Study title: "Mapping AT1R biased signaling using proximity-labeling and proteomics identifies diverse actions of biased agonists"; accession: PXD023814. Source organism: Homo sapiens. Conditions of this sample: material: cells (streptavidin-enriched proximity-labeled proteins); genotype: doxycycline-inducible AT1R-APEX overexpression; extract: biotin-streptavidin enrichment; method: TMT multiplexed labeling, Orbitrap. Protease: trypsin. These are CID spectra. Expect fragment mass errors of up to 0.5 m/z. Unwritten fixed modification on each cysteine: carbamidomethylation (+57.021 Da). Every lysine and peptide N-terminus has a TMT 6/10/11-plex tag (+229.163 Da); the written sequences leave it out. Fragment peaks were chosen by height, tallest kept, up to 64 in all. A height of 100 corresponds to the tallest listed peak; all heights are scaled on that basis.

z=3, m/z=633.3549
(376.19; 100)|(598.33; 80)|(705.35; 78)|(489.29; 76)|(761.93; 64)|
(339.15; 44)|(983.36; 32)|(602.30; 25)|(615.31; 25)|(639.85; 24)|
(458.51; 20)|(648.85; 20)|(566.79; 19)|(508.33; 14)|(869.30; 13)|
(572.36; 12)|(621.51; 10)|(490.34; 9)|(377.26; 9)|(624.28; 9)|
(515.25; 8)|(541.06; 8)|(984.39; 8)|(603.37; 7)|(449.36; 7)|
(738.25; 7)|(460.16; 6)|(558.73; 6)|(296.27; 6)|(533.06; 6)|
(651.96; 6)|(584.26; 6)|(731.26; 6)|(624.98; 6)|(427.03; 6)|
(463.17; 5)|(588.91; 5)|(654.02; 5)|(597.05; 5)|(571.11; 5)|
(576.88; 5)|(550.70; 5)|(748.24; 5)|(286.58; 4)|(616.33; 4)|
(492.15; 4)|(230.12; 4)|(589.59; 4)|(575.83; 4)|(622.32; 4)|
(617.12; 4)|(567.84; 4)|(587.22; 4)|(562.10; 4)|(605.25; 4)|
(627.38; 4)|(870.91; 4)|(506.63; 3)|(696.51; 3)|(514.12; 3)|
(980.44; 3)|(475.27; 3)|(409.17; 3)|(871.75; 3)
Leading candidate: FFDVMNPSEILK
Estimated probability: 99%
Molecular formula: C83[13C]8H142N16[15N]2O23S | Matched intensity: 57% | Source protein: Scavenger receptor class B member 1 (SCARB1, Q8WTV0) | Location: 69-80 | Precursor neutral mass: 1897.043 Da | Stretches of unproven order: F1-V4, P7-E9
Peak annotations:
(376.19; 100) <y1>|(598.33; 80) <none>|(705.35; 78) <b10²⁺>|(489.29; 76) <y2>|(761.93; 64) <b11²⁺>|
(339.15; 44) <none>|(983.36; 32) <b6>|(602.30; 25) <y3>|(615.31; 25) <none>|(639.85; 24) <b9-H2O²⁺>|
(458.51; 20) <y6²⁺>|(648.85; 20) <b9²⁺>|(566.79; 19) <none>|(508.33; 14) <none>|(869.30; 13) <b5>|
(572.36; 12) <none>|(621.51; 10) <y9-H2O²⁺>|(490.34; 9) <y2+i>|(377.26; 9) <y1+i>|(624.28; 9) <none>|
(515.25; 8) <y7²⁺>|(541.06; 8) <none>|(984.39; 8) <b6+i>|(603.37; 7) <y3+i>|(449.36; 7) <none>|
(738.25; 7) <b4>|(460.16; 6) <none>|(558.73; 6) <none>|(296.27; 6) <none>|(533.06; 6) <none>|
(651.96; 6) <none>|(584.26; 6) <none>|(731.26; 6) <none>|(624.98; 6) <none>|(427.03; 6) <none>|
(463.17; 5) <none>|(588.91; 5) <none>|(654.02; 5) <none>|(597.05; 5) <none>|(571.11; 5) <none>|
(576.88; 5) <none>|(550.70; 5) <none>|(748.24; 5) <none>|(286.58; 4) <none>|(616.33; 4) <none>|
(492.15; 4) <b6²⁺>|(230.12; 4) <none>|(589.59; 4) <none>|(575.83; 4) <none>|(622.32; 4) <none>|
(617.12; 4) <none>|(567.84; 4) <none>|(587.22; 4) <none>|(562.10; 4) <none>|(605.25; 4) <none>|
(627.38; 4) <none>|(870.91; 4) <none>|(506.63; 3) <none>|(696.51; 3) <none>|(514.12; 3) <none>|
(980.44; 3) <none>|(475.27; 3) <none>|(409.17; 3) <none>|(871.75; 3) <none>